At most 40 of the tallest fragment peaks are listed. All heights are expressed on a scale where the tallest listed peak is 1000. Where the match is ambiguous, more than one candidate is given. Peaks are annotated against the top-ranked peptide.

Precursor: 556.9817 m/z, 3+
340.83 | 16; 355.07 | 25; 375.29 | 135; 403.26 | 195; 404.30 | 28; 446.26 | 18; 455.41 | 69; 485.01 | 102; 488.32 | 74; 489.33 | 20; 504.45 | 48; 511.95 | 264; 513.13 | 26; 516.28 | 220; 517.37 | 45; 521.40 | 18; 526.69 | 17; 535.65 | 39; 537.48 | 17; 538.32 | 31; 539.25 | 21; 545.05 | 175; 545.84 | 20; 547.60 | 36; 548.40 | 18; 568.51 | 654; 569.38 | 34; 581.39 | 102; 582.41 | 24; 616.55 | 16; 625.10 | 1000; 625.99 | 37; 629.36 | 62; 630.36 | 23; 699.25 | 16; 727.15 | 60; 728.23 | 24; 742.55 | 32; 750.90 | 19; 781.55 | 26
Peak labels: 625.10 -> y11²⁺, 568.51 -> y10²⁺, 511.95 -> y9²⁺, 516.28 -> b5-H2O, 403.26 -> b4-H2O, 545.05 -> b10²⁺, 485.01 -> y13³⁺, 581.39 -> y5, 455.41 -> y8²⁺, 629.36 -> b6-H2O, 727.15 -> y13²⁺, 517.37 -> b5-H2O isotope, 404.30 -> b4-H2O isotope, 781.55 -> y7, 582.41 -> y5 isotope, 630.36 -> b6-H2O isotope
Plausible peptides:
- ESGFILLQTVPSHIK, 99%
Mods: none
Monoisotopic mass: 1667.9247 Da
Intensity explained: 80%
Backbone bonds with an ion: 7 of 14
Residues whose order the peaks leave open: E1-S2, G3-F4, T9-V10, P11-K15

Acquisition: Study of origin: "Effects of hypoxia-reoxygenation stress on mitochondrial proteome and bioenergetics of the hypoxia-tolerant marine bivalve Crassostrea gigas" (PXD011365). Derived from Magallana gigas. Experimental condition: material: gill mitochondria; extract: phosphoprotein-enriched mitochondrial proteins. The proteins were cleaved with trypsin. These are CID spectra. Fragment m/z values are accurate only to about 0.5.